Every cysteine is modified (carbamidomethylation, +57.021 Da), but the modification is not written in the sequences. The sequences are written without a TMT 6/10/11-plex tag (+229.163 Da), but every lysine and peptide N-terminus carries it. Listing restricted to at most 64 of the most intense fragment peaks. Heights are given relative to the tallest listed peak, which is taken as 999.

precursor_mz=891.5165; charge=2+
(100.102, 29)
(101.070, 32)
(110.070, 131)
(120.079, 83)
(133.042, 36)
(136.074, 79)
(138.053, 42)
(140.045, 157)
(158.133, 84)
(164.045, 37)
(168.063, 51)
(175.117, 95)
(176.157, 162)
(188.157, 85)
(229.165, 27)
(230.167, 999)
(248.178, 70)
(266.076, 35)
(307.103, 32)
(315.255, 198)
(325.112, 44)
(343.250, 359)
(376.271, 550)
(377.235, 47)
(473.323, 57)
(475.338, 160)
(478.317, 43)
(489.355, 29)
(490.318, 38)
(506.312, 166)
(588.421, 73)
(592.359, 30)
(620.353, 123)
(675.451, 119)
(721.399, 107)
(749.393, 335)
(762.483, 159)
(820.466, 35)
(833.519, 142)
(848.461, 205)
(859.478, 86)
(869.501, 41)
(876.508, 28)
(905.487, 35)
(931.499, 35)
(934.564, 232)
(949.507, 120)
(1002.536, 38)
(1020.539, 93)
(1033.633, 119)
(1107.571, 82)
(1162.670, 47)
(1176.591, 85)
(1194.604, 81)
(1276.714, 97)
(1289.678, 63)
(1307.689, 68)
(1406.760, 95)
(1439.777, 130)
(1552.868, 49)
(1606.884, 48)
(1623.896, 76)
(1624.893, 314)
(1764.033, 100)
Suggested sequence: LYNEVTASSLVK
Estimated confidence: secure, 99%
PTMs: only the fixed ones
Molecular formula: C75[13C]8H138N16[15N]2O24
Calculated mass: 1781.0340 Da
Intensity explained: 71%
Cleavages seen: 11 of 11
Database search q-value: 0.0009
Termini: one end was not made by the enzyme
Marked peaks: 230.167: intact tag, 376.271: y1, 343.250: b1, 749.393: b4, 934.564: y7, 848.461: b5, 315.255: a1, 506.312: b2, 475.338: y2, 762.483: y5, 833.519: y6, 1439.777: y11, 620.353: b3, 949.507: b6, 1033.633: y8, 675.451: y4, 721.399: a4, 1276.714: y10, 1406.760: b11, 1020.539: b7, 1176.591: b9-H2O, 1107.571: b8, 1194.604: b9, 136.074: Y immonium, 588.421: y3, 1307.689: b10, 1289.678: b10-H2O, 1162.670: y9, 478.317: a2, 1002.536: b7-H2O, 820.466: a5, 931.499: b6-H2O, 592.359: a3

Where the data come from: Source species: Nematostella vectensis. Conditions of this sample: material: decellularized mesoglea (extracellular matrix). Protease used: trypsin. The instrument in this experiment was Q Exactive.